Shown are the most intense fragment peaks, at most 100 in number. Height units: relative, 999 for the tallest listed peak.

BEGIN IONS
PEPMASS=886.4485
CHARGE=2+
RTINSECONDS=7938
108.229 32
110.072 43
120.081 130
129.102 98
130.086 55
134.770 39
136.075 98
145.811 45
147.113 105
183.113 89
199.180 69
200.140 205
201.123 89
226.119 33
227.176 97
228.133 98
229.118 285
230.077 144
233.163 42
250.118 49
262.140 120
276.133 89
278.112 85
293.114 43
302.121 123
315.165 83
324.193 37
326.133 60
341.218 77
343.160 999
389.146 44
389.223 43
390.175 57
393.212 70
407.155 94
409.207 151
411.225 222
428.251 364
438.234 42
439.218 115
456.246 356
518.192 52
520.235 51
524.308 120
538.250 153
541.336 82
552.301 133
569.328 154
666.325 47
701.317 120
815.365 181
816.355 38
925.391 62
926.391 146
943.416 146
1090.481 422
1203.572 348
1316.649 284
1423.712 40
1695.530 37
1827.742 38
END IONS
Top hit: LDNILLFQNYEFDK
ID confidence: near certain, 99%
Precursor error: -0.2 ppm | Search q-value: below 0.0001 | Precursor neutral mass: 1770.882 Da | Stretches of unproven order: L1-D2
Peak annotations: 147.113 (y1 +K), 262.140 (y2 +D), 409.207 (y3 +F), 538.250 (y4 +E), 701.317 (y5 +Y), 815.365 (y6 +N), 943.416 (y7 +Q), 1090.481 (y8 +F), 1203.572 (y9 +L), 1316.649 (y10 +L), 229.118 (b2 +LD), 343.160 (b3 +N), 456.246 (b4 +I), 569.328 (b5 +L), 129.102 (y1-H2O), 130.086 (y1-NH3), 520.235 (y4-H2O), 926.391 (y7-NH3), 326.133 (b3-NH3), 438.234 (b4-H2O), 439.218 (b4-NH3), 552.301 (b5-NH3), 201.123 (a2), 315.165 (a3), 428.251 (a4), 541.336 (a5), 199.180 (internal IL-CO), 200.140 (internal NI-CO), 227.176 (internal IL), 228.133 (internal NI), 230.077 (internal DN), 250.118 (internal NY-CO), 276.133 (internal FQ), 278.112 (internal NY), 293.114 (internal YE), 341.218 (internal NIL), 389.146 (internal NYE-H2O), 390.175 (internal FQN), 407.155 (internal NYE), 120.081 (F immonium), 136.075 (Y immonium)

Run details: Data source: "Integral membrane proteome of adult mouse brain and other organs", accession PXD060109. The sample was obtained from Mus musculus. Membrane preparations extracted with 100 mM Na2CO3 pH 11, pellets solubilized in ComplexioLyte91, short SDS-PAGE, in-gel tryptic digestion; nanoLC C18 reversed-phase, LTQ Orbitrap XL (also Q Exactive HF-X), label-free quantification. Sample conditions: genotype: wild type; material: spleen; extract: integral membrane fraction (carbonate-extracted); time: adult. Proteins were digested with trypsin.